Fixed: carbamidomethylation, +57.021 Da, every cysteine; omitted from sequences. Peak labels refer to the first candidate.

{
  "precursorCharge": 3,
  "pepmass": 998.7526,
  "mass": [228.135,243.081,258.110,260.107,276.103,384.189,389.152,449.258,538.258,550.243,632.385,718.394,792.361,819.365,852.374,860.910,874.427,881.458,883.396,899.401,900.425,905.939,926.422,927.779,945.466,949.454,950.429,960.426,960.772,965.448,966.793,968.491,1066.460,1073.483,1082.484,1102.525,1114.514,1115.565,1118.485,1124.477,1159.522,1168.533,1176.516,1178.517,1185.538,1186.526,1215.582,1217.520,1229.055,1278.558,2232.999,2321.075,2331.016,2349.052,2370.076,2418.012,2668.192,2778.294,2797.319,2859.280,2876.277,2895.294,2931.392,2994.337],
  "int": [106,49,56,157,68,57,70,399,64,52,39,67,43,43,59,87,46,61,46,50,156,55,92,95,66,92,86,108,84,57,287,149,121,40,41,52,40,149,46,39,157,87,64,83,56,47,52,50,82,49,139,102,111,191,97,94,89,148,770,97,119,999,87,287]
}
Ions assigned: 260.107 -> b2, 926.422 -> b9-H2O, 1168.533 -> y21-H3PO4++, 389.152 -> b3, 550.243 -> y4, 1217.520 -> y21++, 243.081 -> b2-NH3
Sequence: MQEATPSAQATNETQM[Oxidation]CYASLDHS[Phospho]VK
Estimated confidence: 0.60
Precursor neutral mass: 2993.236 Da

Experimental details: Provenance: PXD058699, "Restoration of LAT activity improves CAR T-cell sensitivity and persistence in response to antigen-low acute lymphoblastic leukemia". Sample species: Homo sapiens. The peptides come from proteins digested with trypsin. The spectra were recorded on Q Exactive HF-X. Peaks come from MaxQuant's processed lists, in which most multiply charged fragments are given as 1+.